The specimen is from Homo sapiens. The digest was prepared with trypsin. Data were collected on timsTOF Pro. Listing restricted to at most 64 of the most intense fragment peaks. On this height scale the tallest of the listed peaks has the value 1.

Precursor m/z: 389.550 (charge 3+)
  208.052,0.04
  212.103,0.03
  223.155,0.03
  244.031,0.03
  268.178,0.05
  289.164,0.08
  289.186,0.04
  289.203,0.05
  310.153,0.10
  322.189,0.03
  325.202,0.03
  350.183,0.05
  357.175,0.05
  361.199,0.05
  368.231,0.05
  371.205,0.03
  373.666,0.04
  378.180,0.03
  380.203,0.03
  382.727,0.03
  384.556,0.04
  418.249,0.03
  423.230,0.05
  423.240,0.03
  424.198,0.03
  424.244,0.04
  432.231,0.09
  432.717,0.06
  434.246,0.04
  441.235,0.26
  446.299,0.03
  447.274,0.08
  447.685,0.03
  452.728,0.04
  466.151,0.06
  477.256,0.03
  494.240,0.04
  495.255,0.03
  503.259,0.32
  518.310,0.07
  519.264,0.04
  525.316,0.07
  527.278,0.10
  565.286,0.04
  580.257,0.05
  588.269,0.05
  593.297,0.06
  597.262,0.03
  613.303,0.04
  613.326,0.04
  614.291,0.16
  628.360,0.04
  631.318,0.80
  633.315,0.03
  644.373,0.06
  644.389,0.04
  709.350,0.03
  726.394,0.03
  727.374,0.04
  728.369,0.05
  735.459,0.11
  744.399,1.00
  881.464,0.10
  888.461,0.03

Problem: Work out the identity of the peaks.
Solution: y2 at 289.164 | y4 at 503.259 | y5 at 631.318 | y6 at 744.399 | y7 at 881.464 | y7^2+ at 441.235 | y9^2+ at 527.278 | y3-NH3 at 371.205 | y5-H2O at 613.303 | y5-NH3 at 614.291 | y6-H2O at 726.394 | y6-NH3 at 727.374 | y7-H2O^2+ at 432.231 | y7-NH3^2+ at 432.717 | b5-H2O at 518.310 | int TAH at 310.153 | int AHL at 322.189 | int LQD at 357.175 | int TAHL at 423.240 | int HLQD at 494.240

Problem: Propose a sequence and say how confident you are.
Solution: LTAHLQDVNR
Confidence: 0.99
Alternative assignments: none found

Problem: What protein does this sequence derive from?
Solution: Dynactin subunit 1 (DCTN1, Q14203), residues 523 to 532.

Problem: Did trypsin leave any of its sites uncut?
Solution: No missed sites.

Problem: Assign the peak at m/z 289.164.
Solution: The peak at m/z 289.164 comes from y2, that is, the last 2 residues (NR), charge 1+.